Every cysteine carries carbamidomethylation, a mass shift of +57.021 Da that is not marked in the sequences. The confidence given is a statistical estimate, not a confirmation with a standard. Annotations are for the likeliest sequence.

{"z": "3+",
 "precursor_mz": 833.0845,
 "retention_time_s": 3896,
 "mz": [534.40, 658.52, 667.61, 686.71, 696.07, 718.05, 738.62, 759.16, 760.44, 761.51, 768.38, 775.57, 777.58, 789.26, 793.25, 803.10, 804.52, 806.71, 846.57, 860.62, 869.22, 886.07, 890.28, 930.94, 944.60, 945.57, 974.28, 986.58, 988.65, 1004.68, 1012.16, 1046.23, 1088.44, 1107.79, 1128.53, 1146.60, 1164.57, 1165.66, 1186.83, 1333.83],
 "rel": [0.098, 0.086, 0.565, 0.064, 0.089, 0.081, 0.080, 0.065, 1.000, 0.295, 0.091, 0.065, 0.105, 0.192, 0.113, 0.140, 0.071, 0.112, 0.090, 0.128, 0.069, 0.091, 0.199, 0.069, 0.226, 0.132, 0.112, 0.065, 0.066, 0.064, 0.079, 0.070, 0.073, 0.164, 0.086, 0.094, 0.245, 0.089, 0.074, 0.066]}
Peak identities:
760.44 → y6+
667.61 → y11++
761.51 → y6+ 13C
1164.57 → b10+
944.60 → y8+
1107.79 → y9+
945.57 → y8+ 13C
860.62 → b15-H2O++
777.58 → b13++
534.40 → y4+
1146.60 → b10-H2O+
768.38 → b13-H2O++
846.57 → b7+
696.07 → b12++
1165.66 → b10+ 13C
658.52 → y11-H2O++
718.05 → y12++
1088.44 → b19++
930.94 → y16-H2O++
1333.83 → y11+
988.65 → b8-H2O+
Matches:
* EFVDKQVCGTPEYIAPEVIFR [90%]
Calculated monoisotopic mass: 2496.2359 Da; Intensity explained: 68%; Backbone bonds with an ion: 8 of 20; Observed mass: 2496.232 Da

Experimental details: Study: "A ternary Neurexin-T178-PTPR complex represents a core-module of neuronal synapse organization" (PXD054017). The study's record names Mus musculus and Rattus norvegicus. Sample details: material: brain membrane fraction; genotype: NRX3 knockout; treatment: affinity purification with anti-NRX3; method: Orbitrap Elite, CID top10. The peptides come from proteins digested with trypsin. Note that fragmentation was by CID. Fragment masses are of low resolution, good to about 0.5 m/z.